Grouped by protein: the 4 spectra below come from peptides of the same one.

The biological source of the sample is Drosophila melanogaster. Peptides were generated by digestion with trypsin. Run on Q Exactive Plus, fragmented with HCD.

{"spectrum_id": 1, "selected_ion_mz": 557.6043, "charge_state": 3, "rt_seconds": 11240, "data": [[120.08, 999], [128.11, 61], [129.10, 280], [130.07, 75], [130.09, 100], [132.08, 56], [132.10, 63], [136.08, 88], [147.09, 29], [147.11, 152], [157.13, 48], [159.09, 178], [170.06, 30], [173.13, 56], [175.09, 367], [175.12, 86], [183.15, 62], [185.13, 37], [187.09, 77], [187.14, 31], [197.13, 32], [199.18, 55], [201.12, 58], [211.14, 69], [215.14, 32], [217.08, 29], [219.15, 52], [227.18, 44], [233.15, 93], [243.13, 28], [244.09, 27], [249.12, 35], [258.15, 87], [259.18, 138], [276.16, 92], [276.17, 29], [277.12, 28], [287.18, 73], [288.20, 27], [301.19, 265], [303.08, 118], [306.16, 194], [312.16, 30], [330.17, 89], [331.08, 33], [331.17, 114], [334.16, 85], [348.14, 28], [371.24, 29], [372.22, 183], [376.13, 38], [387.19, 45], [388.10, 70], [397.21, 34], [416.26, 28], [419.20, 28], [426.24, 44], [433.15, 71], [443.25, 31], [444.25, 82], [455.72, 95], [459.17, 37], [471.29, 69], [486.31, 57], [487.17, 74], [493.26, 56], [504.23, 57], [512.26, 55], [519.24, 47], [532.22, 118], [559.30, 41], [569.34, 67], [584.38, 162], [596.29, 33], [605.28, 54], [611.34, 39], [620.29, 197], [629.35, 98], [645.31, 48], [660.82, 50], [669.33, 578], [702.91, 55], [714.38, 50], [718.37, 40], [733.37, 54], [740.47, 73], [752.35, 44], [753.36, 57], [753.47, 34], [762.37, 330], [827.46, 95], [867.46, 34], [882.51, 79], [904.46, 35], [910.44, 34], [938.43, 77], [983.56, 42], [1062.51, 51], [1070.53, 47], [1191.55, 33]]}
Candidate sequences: {"FWFRDWLTNEEK": "confident"}
Peak labels:
ion	m/z
imm(F)	120.08
y10 2+	669.33
y11 2+	762.37
y1-H2O	129.10
y5	620.29
a2	306.16
imm(W)	159.09
y1	147.11
y1-NH3	130.09
y2	276.16
y2-H2O	258.15
b2	334.16
b6	938.43
y11-H2O 2+	753.36
int. WFRD	605.28
y6	733.37
y4	519.24
y3-H2O	387.19
b5	752.35
a6	910.44
int. FRD	419.20
Looks chimeric with: C[+125.0477]FGVLVAPGK/2 at m/z 558.30, with y3 301.19, y4 372.22, b2 376.13, b3 433.15, y5 471.29, b4 532.22, y6 584.38, b5 645.31, y8 740.47

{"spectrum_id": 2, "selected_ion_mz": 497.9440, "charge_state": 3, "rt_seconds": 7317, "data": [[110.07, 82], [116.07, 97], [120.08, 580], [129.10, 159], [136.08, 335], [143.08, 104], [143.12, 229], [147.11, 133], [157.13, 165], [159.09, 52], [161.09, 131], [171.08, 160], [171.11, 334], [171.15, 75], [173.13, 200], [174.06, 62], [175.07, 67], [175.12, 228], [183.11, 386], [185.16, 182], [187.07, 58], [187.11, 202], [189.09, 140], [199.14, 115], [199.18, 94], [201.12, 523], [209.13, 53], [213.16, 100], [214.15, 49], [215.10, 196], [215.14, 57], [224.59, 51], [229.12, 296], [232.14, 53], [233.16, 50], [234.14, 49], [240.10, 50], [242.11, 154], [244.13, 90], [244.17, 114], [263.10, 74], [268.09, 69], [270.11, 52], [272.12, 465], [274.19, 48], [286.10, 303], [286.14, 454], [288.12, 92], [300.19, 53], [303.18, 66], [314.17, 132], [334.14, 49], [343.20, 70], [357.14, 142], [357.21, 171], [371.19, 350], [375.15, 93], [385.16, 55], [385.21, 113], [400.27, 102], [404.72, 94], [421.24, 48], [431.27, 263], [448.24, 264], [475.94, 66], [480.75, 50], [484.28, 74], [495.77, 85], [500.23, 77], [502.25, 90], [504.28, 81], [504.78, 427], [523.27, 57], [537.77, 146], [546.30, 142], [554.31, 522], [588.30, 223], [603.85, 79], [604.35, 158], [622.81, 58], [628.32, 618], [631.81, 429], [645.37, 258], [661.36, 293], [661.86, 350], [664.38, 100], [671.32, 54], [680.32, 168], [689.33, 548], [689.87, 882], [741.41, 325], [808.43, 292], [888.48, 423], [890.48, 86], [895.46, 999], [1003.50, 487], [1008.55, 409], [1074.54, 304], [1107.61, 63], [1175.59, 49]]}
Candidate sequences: {"LGDVVISYVDKQR": "confident"}
Peak labels:
ion	m/z
y7	895.46
y12 2+	689.87
y9 2+	554.31
int. GDV	272.12
b3	286.14
y8 2+	504.78
y8	1008.55
y11 2+ iso1	661.86
int. GDVV	371.19
imm(Y)	136.08
b2	171.11
y11 2+	661.36
y6	808.43
y7 2+	448.24
y3	431.27
y5	645.37
a2	143.12
y1	175.12
a4	357.21
y4	546.30
int. DVV	314.17
b4	385.21
y6 2+	404.72
y8-H2O 2+	495.77
y10 2+	603.85
b5	484.28
int. VDK	343.20
y2	303.18
y9	1107.61
int. VIS	300.19
Looks chimeric with: LDSTADFIC[+125.0477]RPK/3 at m/z 497.58, with y1 147.11, b2 229.12, y2 244.17, y3 400.27, y4 628.32, y5 741.41, y6 888.48, y7 1003.50, y8 1074.54, y9 1175.59

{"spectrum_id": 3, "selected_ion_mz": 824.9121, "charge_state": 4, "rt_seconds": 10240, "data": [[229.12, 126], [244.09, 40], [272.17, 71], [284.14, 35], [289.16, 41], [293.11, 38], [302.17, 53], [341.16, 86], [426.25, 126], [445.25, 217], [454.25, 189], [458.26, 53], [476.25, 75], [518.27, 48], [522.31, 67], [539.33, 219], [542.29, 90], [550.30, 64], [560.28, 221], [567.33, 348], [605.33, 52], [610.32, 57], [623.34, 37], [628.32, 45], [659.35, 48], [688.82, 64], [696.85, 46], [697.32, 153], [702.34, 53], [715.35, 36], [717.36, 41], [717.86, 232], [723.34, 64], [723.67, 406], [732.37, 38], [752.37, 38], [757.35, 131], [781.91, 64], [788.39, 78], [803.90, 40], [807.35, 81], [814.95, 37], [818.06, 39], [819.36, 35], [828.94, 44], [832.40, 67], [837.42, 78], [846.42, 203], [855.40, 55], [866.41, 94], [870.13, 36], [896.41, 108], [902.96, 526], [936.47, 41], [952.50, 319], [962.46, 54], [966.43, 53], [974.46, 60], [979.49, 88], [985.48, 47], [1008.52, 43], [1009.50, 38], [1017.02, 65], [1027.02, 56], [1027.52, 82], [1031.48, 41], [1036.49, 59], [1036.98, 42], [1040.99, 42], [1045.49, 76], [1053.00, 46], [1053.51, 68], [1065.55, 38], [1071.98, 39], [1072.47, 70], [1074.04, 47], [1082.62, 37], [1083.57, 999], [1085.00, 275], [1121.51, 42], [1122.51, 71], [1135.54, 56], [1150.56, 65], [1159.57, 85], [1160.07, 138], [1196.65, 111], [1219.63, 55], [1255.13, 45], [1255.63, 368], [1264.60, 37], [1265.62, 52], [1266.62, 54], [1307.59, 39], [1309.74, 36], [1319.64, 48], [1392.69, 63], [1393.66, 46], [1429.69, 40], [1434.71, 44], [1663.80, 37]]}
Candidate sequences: {"TDKLFM[+15.9949]NIGNNEVIEVAHPIAADEVDGVNR": "confident"}
Peak labels:
ion	m/z
y17 2+	902.96
y12	1255.63
y18 2+	952.50
y5	560.28
y4	445.25
y16 2+	846.42
b12 2+	697.32
y22 2+ iso1	1160.07
b7	866.41
b8	979.49
y22 2+	1159.57
y28 3+	1027.52
y16-H2O 2+	837.42
y7	788.39
y10	1045.49
b10	1150.56
y19 2+	1017.02
b12-NH3 2+	688.82
y15 2+	781.91
y13	1392.69
y9	974.46
b8-NH3	962.46
b4	458.26
b5	605.33
b24 2+	1319.64
y6	659.35
y20 2+	1074.04
y13 2+	696.85
b23 2+	1255.13
y12 2+	628.32
y2	289.16
b6	752.37
y14 2+	732.37
b11	1264.60

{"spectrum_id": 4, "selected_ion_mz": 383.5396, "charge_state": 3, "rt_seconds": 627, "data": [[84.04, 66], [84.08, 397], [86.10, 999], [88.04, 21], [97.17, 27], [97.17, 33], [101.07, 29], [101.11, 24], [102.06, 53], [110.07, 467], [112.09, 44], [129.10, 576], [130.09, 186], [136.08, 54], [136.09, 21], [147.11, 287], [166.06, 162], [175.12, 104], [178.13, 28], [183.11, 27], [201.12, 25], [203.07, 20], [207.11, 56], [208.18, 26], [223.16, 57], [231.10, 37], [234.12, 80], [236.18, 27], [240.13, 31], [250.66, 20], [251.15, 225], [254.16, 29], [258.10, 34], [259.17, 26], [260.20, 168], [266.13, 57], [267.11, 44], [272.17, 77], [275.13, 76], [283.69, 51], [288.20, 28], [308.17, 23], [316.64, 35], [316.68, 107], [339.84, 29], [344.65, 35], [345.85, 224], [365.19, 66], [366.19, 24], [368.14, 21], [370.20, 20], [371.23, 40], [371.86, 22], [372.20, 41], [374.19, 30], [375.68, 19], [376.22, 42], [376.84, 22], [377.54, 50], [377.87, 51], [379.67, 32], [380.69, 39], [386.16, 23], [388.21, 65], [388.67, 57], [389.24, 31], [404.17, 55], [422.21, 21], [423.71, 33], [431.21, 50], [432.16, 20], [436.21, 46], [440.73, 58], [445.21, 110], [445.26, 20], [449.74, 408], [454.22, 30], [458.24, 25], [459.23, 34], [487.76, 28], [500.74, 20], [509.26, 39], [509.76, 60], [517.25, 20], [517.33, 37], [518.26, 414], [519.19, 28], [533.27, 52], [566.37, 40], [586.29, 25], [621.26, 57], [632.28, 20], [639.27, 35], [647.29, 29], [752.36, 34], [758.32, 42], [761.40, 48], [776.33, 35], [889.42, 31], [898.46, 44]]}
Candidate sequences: {"IHHEDKEIK": "confident"}
Peak labels:
ion	m/z
imm(L/I)	86.10
y1-H2O	129.10
imm(H)	110.07
y8 2+	518.26
y7 2+	449.74
imm(K-NH3)	84.08
y1	147.11
b2	251.15
y8 3+	345.85
y1-NH3	130.09
y2	260.20
b7 2+	445.21
y5 2+	316.68
int. HH	275.13
imm(E-H2O)	84.04
b3	388.21
y7-H2O 2+	440.73
a2	223.16
int. HHE	404.17
imm(E)	102.06
precursor-H2O 3+ iso1	377.87
precursor-H2O 3+	377.54
y6	761.40
b7-H2O 2+	436.21
int. HE	267.11
y7	898.46
y6-H2O 2+	372.20
y3-H2O	371.23
b6 2+	380.69
y8-H2O 2+	509.26
y4	517.33
b5 2+	316.64
b7	889.42
y3	389.24
int. HHED	519.19
y4 2+	259.17
imm(K)	101.11
int. HHE-H2O	386.16
y5-NH3 2+	308.17
imm(D)	88.04
b3-H2O	370.20
b4	517.25
b5	632.28
y4-NH3 2+	250.66

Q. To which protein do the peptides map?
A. Uncharacterized protein, isoform G (Dmel\CG12065, A0A6H2EDG9).

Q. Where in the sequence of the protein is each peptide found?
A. FWFRDWLTNEEK (165-176), IHHEDKEIK (352-360), LGDVVISYVDKQR (496-508), TDKLFMNIGNNEVIEVAHPIAADEVDGVNR (582-611).

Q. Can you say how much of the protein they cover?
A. 9% of the protein: 64 of 706 residues.